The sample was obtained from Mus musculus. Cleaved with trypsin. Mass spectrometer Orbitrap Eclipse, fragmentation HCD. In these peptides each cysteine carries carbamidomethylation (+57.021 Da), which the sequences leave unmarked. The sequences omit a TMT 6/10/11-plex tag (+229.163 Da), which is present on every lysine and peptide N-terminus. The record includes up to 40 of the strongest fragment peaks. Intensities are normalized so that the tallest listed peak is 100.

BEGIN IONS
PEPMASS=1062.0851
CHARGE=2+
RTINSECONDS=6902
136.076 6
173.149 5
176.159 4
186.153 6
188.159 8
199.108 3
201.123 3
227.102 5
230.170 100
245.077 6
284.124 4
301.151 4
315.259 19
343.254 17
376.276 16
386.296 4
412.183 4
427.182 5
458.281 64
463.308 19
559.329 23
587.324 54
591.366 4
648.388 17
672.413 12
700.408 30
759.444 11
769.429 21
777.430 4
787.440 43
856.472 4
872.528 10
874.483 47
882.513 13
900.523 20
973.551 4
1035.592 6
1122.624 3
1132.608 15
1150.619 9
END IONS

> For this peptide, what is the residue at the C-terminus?
Lysine, symbol K.

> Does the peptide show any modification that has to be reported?
Nope.

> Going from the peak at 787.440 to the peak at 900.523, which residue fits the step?
Observed difference: 113.083. Matching residue: leucine or isoleucine (L/I). Residue mass: 113.084.

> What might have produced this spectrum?
- IDELSLYSVPEGQSK (prob. 0.99)

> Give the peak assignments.
  136.08 Imm-Y
  199.11 int. PE-28
  201.12 int. LS
  227.10 int. PE
  230.17 whole tag
  245.08 int. DE
  284.12 int. PEG
  315.26 a1
  343.25 b1
  376.28 y1
  412.18 int. PEGQ
  458.28 b2
  463.31 y2
  559.33 a3
  587.32 b3
  591.37 y3
  648.39 y4
  672.41 a4
  700.41 b4
  759.44 a5
  769.43 b5-18
  777.43 y5
  787.44 b5
  856.47 y6-18
  872.53 a6
  874.48 y6
  882.51 b6-18
  900.52 b6
  973.55 y7
  1122.62 a8
  1132.61 b8-18
  1150.62 b8

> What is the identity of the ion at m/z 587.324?
m/z 587.324 is labelled b3, which refers to the first 3 residues (IDE), charge 1+.

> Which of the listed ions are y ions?
y1, y2, y3, y4, y5, y6 and y7.